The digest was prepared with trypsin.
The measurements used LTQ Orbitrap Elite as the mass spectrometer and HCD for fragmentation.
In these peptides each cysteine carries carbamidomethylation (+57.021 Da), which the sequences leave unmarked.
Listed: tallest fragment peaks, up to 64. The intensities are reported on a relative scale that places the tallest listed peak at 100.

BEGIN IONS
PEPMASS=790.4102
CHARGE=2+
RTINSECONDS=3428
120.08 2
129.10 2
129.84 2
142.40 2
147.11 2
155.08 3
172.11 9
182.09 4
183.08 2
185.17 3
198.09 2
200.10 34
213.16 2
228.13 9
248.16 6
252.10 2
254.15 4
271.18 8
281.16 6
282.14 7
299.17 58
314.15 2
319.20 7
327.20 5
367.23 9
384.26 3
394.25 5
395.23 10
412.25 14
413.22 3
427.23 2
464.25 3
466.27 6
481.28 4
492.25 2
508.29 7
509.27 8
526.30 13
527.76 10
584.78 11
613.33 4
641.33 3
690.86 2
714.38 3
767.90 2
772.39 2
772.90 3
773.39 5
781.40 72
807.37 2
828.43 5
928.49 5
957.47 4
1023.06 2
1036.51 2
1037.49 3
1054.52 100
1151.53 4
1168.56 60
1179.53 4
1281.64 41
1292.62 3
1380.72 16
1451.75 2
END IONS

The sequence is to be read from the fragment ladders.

A precursor at m/z 790.4102 with charge 2+ means a neutral mass of 1578.806 Da.

We read the y series from the C-terminus, starting from water plus a proton (19.018):
y1 147.11: +128.09 = K
y2 248.16: +101.05 = T
y3 319.20: +71.04 = A
y4 466.27: +147.07 = F
y5 613.33: +147.06 = F
y6 714.38: +101.05 = T
y7 828.43: +114.05 = N
y8 957.47: +129.04 = E
y9 1054.52: +97.05 = P
y10 1168.56: +114.04 = N
y11 1281.64: +113.08 = L/I
y12 1380.72: +99.08 = V
y13 1451.75: +71.03 = A
Remainder from the last y ion to MH+: 128.06 = Q

Reading from the N-terminal end, the b series starts at a proton (1.007):
b2 200.10: +199.09 = possibly A + Q
b3 299.17: +99.07 = V
b4 412.25: +113.08 = L/I
b5 526.30: +114.05 = N

With a calculated mass of 1578.804 Da, QAVINPENTFFATK is the matched peptide. Note that the steps do not separate L from I.

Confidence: 99%
Fragment matches: 1054.52 (y9); 781.40 (precursor-H2O++); 1168.56 (y10); 299.17 (b3); 1281.64 (y11); 200.10 (b2); 1380.72 (y12); 412.25 (b4); 526.30 (b5); 584.78 (y10++); 395.23 (b4-NH3); 527.76 (y9++); 172.11 (a2); 228.13 (int. IN); 271.18 (a3); 509.27 (b5-NH3); 319.20 (y3); 282.14 (b3-NH3); 508.29 (b5-H2O); 466.27 (y4); 248.16 (y2); 281.16 (b3-H2O); 828.43 (y7); 394.25 (b4-H2O); 327.20 (int. VIN); 182.09 (b2-H2O); 1151.53 (y10-NH3); 957.47 (y8); 613.33 (y5); 384.26 (a4); 185.17 (int. VI-CO); 714.38 (y6); 1037.49 (y9-NH3); 641.33 (y11++); 1036.51 (y9-H2O); 1451.75 (y13); 120.08 (Imm-F); 147.11 (y1); 213.16 (int. VI); 690.86 (y12++); 183.08 (b2-NH3); 129.10 (y1-H2O)